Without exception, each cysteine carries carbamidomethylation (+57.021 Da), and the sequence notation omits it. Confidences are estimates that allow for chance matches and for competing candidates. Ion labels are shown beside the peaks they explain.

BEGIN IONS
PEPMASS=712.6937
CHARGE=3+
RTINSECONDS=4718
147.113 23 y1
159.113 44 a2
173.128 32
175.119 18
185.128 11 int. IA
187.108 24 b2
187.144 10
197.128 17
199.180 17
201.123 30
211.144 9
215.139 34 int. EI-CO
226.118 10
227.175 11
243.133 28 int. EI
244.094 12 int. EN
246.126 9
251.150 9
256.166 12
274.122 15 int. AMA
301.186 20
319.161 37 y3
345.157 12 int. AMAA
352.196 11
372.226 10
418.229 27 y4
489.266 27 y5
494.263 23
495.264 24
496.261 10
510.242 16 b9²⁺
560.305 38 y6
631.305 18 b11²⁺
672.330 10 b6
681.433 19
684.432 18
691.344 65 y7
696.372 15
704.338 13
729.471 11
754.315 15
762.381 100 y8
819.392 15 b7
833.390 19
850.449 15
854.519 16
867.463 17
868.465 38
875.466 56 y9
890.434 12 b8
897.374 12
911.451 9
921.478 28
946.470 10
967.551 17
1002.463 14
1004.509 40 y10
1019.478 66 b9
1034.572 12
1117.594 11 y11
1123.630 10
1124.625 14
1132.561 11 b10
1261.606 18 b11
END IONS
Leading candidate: SVENKNFAEIEIAMAAVGDK [firm]
Modifications: none
Explained intensity: 56%
Bond coverage: 14 of 19
Source protein: Dihydrolipoyllysine-residue succinyltransferase component of 2-oxoglutarate dehydrogenase complex, mitochondrial (100120735, A0A7M7G6E5)
Precursor neutral mass: 2135.059 Da
Residues the ladder does not order: S1-V2, E3-N6, G18-D19

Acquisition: The analysed material came from Nasonia vitripennis. For digestion, trypsin was used. Source instrument: Q Exactive HF.